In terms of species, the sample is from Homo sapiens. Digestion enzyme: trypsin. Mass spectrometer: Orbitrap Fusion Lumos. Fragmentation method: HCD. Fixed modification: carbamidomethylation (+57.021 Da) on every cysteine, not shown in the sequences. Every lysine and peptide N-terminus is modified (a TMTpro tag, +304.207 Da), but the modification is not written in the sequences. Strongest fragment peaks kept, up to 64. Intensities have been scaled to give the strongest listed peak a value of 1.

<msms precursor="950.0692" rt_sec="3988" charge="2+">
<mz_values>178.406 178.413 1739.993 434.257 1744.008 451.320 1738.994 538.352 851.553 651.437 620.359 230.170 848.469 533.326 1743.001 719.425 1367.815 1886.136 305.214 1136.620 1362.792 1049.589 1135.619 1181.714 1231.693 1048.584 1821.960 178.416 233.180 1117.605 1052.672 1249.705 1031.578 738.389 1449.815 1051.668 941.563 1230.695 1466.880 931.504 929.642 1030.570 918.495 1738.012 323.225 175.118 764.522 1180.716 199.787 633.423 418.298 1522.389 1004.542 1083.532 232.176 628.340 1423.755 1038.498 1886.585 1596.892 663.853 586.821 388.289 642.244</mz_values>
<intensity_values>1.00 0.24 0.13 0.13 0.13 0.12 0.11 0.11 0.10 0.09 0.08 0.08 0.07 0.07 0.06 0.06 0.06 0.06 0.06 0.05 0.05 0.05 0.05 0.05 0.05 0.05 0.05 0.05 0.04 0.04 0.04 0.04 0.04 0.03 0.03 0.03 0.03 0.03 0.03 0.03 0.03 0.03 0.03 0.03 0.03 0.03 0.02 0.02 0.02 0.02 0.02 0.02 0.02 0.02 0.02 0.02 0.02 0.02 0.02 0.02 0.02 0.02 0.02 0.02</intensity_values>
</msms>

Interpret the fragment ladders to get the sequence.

The neutral mass calculated from the precursor m/z 950.0692 and charge 2+ is 1898.124 Da.

y fragments, read from the C-terminus, starting with one water and one proton (19.018):
y1 451.320: +432.302 = K(+304.21)
y2 538.352: +87.032 = S
y3 651.437: +113.085 = L/I
y4 764.522: +113.085 = L/I
y5 851.553: +87.031 = S
y7 1051.668: +200.115 = perhaps L/I + S, or T + V (order unknown)
y8 1180.716: +129.048 = E
Subtracting the last y ion from MH+: 718.42 = a gap (residues unknown)

b ions: N-terminus first, starting mass one proton (1.007):
b1 434.257: +433.250 = E with the terminal +304.21
b2 533.326: +99.069 = V
b3 620.359: +87.033 = S
b4 719.425: +99.066 = V
b5 848.469: +129.044 = E
b7 1048.584: +200.115 = perhaps L/I + S, or T + V (order unknown)
b8 1135.619: +87.035 = S

Putting the steps together: EVSVE[200.115]SLLSK. This is not a full sequence. L = Leu or Ile.

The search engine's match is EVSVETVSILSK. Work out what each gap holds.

Gap 200.115 -> TV (200.116)
Its calculated mass is 1898.122 Da, and the precursor gives 1898.124.

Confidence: almost certain
Annotated peaks: 305.214 cleaved tag, 434.257 b1, 451.320 y1, 533.326 b2, 538.352 y2, 620.359 b3, 633.423 y3-H2O, 651.437 y3, 719.425 b4, 764.522 y4, 848.469 b5, 851.553 y5, 931.504 b6-H2O, 941.563 parent-NH3^2, 1030.570 b7-H2O, 1048.584 b7, 1049.589 b7 M+1, 1051.668 y7, 1052.672 y7 M+1, 1117.605 b8-H2O, 1135.619 b8, 1136.620 b8 M+1, 1180.716 y8, 1230.695 b9-H2O